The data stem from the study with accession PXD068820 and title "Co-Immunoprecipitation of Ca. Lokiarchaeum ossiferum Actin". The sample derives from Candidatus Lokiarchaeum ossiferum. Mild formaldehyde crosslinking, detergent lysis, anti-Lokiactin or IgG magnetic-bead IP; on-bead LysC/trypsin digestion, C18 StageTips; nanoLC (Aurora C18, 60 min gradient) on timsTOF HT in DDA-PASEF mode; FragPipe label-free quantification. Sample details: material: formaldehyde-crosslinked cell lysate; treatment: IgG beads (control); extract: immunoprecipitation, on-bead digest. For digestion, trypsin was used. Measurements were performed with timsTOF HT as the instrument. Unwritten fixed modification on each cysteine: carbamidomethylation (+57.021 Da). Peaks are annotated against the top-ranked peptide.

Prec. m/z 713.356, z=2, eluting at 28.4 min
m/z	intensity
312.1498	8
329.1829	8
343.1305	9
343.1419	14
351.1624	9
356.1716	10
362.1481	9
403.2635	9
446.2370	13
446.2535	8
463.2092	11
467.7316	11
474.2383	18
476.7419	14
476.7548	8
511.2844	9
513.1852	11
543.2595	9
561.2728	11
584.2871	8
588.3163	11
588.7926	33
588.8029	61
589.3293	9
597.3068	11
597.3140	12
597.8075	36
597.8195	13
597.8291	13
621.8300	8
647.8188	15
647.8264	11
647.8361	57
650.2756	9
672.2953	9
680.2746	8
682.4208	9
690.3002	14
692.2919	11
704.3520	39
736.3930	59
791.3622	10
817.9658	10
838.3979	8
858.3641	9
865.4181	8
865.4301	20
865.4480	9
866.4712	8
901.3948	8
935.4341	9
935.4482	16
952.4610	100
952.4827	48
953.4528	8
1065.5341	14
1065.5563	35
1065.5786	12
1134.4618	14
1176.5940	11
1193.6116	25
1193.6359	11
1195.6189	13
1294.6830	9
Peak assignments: 403.2635: y_3 +QKK; 589.3293: y_5 +GE; 736.3930: y_6 +F; 865.4480: y_7 +E; 952.4827: y_8 +S; 476.7419: y_8++; 1065.5563: y_9 +L; 1193.6116: y_10 +Q; 597.3140: y_10++; 1294.6830: y_11 +T; 647.8361: y_11++; 474.2383: b_4; 561.2728: b_5 +S; 690.3002: b_6 +E; 935.4482: y_8-NH3; 467.7316: y_8-H2O++; 1176.5940: y_10-NH3; 588.3163: y_10-H2O++; 588.8029: y_10-NH3++; 343.1419: b_3-H2O; 543.2595: b_5-H2O; 672.2953: b_6-H2O; 1134.4618: b_10-NH3; 704.3520: p-H2O++; 329.1829: internal-QLS; 597.8195: y_10++ iso1
Candidates, best first:
  MTQLSEFGEQKK, probability 0.99
Modifications: none
Matched intensity: 51%
Cleavages seen: 8 of 11
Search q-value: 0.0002
From protein: Uncharacterized protein (NEF87_003044, A0ABY6HW21)
Measured neutral mass: 1424.697 Da
Stretches of unproven order: G8-E9, Q10-K12